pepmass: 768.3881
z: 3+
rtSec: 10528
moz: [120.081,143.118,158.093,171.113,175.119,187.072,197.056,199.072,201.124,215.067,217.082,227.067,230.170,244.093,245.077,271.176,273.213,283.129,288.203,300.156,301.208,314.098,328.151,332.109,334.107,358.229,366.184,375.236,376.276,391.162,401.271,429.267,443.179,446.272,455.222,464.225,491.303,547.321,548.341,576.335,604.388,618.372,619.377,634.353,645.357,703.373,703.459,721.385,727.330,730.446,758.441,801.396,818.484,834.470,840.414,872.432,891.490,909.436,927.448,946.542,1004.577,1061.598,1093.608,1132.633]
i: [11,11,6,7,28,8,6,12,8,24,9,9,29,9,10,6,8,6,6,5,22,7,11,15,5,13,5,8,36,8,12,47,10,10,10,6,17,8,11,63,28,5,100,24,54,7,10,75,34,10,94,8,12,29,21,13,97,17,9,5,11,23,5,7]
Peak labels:
immonium F	120.081
internal GL-CO	143.118
y1-NH3	158.093
internal GL	171.113
y1	175.119
internal DA	187.072
internal SE-H2O	199.072
internal LS	201.124
internal SE	217.082
internal ED-H2O	227.067
cleaved tag	230.170
internal DAG	244.093
internal ED	245.077
y2-NH3	271.176
a1	273.213
y2	288.203
b1	301.208
internal SED-H2O	314.098
internal SED	332.109
b2	358.229
y3	375.236
a3	401.271
b3	429.267
y4	446.272
y5	547.321
a4	548.341
b4	576.335
y6	634.353
y7-H2O	703.373
y7	721.385
b5	727.330
y8	834.470
b6	840.414
y9	891.490
b7-H2O	909.436
b7	927.448
y10	1004.577
y11	1061.598
y12	1132.633
Sequence: (tmt)-AGAFC(triox)LSEDAGLGISSTASLR, probability 90%
Mods: a TMT 6/10/11-plex tag on the N-terminus and trioxidation on C5
Mass error: +4.8 ppm
Bonds covered: 19 of 20
Measured neutral mass: 2302.142 Da
Order not shown by the fragments: E8-D9

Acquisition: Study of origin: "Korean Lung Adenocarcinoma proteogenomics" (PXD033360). The sample was sourced from Homo sapiens. Digestion was done with trypsin. MS/MS on Q Exactive, fragmentation by HCD.